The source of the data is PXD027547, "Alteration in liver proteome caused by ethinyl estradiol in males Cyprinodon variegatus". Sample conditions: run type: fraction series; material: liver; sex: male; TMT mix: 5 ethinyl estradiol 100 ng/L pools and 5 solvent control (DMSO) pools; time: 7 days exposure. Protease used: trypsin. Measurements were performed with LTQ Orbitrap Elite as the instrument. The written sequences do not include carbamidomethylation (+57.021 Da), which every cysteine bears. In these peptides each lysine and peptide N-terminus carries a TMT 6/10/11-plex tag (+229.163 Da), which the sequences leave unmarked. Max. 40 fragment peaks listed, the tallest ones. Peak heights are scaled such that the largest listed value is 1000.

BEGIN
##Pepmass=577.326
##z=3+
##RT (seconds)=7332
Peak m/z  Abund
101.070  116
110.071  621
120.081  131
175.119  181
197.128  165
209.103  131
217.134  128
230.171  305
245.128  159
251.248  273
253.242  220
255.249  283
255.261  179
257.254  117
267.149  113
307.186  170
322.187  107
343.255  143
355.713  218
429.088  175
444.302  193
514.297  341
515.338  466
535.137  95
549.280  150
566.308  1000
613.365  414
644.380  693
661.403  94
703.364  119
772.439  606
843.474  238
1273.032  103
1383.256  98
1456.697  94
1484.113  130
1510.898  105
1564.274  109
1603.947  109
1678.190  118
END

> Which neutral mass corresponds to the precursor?
Using (m/z − 1.00728) × 3, the mass is 1728.956 Da.

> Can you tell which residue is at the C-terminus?
Arginine (R)

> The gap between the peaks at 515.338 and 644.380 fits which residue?
The distance between the peaks is 129.042, which fits the residue mass of glutamate (E), 129.043.

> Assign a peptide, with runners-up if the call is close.
LTAEQALAHPFFR, high, 99%

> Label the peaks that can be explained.
566.308 (y4) | 644.380 (b4) | 110.071 (H immonium) | 772.439 (b5) | 515.338 (b3) | 230.171 (tag ion) | 843.474 (b6) | 444.302 (b2) | 175.119 (y1) | 245.128 (int. PF) | 549.280 (y4-NH3) | 343.255 (b1) | 209.103 (int. AH) | 120.081 (F immonium) | 217.134 (int. PF-CO) | 703.364 (y5) | 101.070 (Q immonium) | 322.187 (y2)

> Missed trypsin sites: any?
No missed sites.

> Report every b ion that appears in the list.
b1, b2, b3, b4, b5 and b6.